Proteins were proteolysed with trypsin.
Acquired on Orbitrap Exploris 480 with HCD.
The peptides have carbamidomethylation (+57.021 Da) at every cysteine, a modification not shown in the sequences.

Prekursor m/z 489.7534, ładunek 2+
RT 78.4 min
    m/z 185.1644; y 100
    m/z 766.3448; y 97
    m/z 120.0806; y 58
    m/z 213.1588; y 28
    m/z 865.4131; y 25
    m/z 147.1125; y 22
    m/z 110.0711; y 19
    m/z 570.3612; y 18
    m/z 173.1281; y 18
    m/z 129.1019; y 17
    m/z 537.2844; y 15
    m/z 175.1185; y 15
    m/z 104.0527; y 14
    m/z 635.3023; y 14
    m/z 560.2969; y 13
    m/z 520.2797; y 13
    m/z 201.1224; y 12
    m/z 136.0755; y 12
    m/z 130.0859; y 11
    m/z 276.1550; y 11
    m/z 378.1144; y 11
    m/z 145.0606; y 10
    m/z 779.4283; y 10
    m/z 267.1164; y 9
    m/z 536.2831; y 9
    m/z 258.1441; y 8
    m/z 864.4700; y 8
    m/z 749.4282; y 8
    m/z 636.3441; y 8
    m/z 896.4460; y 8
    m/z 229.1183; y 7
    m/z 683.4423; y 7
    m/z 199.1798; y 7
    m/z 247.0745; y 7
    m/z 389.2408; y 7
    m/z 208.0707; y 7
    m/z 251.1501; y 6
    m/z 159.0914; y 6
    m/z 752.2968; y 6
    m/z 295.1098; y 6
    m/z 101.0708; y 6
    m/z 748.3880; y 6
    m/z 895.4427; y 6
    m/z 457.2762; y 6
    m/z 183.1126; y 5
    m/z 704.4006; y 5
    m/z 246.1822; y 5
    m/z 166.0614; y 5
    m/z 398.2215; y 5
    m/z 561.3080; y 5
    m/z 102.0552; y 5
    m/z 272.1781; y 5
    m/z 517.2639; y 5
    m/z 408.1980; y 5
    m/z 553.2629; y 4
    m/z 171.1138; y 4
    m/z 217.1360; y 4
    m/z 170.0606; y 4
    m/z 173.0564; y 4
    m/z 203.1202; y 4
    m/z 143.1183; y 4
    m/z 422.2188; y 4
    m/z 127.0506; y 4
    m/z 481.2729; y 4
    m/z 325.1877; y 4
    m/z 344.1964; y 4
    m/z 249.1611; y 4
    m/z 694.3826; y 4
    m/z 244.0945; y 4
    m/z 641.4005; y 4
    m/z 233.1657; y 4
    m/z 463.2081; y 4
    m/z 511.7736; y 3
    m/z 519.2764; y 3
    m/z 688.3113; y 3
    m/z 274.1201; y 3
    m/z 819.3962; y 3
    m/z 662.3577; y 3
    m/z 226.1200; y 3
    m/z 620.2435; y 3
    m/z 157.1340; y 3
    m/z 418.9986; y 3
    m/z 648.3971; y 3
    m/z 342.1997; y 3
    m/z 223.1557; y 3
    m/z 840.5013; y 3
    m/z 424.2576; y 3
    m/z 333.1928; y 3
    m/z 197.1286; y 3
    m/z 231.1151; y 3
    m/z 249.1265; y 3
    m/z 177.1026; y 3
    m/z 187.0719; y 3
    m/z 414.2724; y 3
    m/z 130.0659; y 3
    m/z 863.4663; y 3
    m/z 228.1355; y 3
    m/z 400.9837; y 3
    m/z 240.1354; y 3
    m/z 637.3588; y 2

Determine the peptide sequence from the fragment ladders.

The precursor ion at m/z 489.7534 carries charge 2+, so its neutral mass is 977.492 Da.

From the C-terminus, the y series, with water plus one proton (19.018) as its origin:
y1 147.1125: +128.0947 = K
y2 276.1550: +129.0425 = E
y3 389.2408: +113.0858 = L/I
y4 520.2797: +131.0389 = M
y5 635.3023: +115.0226 = D
y6 766.3448: +131.0425 = M
y7 865.4131: +99.0683 = V
What is left from the last y ion to MH+: 113.09 = L/I

Reading the b ions from the N-terminus, with a proton (1.007) as the start:
b2 213.1588: +212.1515 = a gap, perhaps L/I + V
b3 344.1964: +131.0376 = M

This spectrum was matched to LVMDMIEK, which has a computed mass of 977.493 Da. The mass differences alone cannot distinguish L from I.

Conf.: confident
Annotation: y1 +K at 147.1125, y2 +E at 276.1550, y3 +I at 389.2408, y4 +M at 520.2797, y5 +D at 635.3023, y6 +M at 766.3448, y7 +V at 865.4131, b2 +LV at 213.1588, b3 +M at 344.1964, y1-H2O at 129.1019, y1-NH3 at 130.0859, y2-H2O at 258.1441, a2 at 185.1644, internal-MDM at 378.1144, imm(E) at 102.0552, imm(M) at 104.0527